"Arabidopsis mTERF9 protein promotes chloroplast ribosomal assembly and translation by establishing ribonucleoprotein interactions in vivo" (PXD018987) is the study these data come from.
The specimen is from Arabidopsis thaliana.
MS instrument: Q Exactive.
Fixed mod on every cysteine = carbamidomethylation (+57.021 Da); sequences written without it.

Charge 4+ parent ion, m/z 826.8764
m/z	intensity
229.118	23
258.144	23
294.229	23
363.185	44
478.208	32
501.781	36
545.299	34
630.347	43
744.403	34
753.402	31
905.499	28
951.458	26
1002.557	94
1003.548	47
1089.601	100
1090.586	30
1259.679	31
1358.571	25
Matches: no reliable match
Neutral mass: 3303.476 Da